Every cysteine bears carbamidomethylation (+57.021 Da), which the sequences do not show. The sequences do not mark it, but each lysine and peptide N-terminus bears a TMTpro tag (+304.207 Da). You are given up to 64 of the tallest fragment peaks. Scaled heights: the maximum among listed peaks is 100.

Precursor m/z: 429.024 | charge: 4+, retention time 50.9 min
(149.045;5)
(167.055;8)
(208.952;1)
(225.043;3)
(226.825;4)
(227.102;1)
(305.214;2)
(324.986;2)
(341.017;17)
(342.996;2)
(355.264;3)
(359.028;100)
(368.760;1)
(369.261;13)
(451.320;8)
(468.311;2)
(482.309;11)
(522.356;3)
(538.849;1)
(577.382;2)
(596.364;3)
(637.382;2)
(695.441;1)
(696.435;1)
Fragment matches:
mz,ion
305.214,cleaved tag
369.261,b1++
451.320,y1
482.309,b3++
522.356,y2
538.849,b4++
596.364,b5++
637.382,y3
Possible sequences:
1) KPELDAK | 99%
Chemical formula: C59[13C]21H136N12[15N]6O21
Calculated monoisotopic mass: 1712.0654 Da
Residues the ladder does not order: P2-E3

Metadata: Digestion of the proteins employed trypsin. Instrument of acquisition: Orbitrap Fusion Lumos.